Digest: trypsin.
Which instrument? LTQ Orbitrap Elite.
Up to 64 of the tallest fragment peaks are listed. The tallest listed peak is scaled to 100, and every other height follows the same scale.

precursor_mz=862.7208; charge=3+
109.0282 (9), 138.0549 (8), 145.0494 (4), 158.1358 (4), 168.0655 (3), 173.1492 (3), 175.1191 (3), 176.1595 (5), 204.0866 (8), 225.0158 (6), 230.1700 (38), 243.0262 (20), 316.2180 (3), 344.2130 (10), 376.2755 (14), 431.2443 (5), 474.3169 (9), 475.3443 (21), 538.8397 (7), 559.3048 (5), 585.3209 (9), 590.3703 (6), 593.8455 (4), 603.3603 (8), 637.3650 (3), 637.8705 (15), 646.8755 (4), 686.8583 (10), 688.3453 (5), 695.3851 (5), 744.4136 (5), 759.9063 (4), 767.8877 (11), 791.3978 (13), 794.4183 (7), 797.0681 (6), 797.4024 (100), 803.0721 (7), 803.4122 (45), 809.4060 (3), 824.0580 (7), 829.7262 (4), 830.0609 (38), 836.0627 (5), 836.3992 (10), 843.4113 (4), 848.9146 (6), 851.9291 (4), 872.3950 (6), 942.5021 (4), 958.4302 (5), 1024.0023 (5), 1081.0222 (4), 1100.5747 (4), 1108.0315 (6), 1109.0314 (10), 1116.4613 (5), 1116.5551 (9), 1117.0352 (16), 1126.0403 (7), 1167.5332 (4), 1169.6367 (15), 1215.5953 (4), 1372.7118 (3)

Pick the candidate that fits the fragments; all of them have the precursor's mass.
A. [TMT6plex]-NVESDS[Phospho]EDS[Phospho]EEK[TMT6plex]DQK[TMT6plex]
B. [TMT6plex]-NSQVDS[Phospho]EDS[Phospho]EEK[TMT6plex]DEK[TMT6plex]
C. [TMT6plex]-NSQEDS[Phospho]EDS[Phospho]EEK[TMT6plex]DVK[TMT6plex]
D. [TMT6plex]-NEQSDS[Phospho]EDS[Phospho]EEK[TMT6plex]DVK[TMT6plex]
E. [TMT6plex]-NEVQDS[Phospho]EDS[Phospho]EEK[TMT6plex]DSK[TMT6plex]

C = [TMT6plex]-NSQEDS[Phospho]EDS[Phospho]EEK[TMT6plex]DVK[TMT6plex]. Matching b and y ions: 2 for A, 4 for B, 12 for C, 10 for D and 2 for E.

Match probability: 99%
Interpreted peaks: 376.2755: y1, 475.3443: y2, 590.3703: y3, 474.3169: y4++, 538.8397: y5++, 603.3603: y6++, 1372.7118: y7, 686.8583: y7++, 344.2130: b1, 431.2443: b2, 559.3048: b3, 688.3453: b4, 637.8705: y7-H3PO4++, 695.3851: y8-H3PO4++, 759.9063: y9-H3PO4++, 843.4113: y10-H3PO4++, 872.3950: b6-H3PO4, 1116.4613: b8-H3PO4, 316.2180: a1, 830.0609: precursor-H3PO4+++, 230.1700: tag ion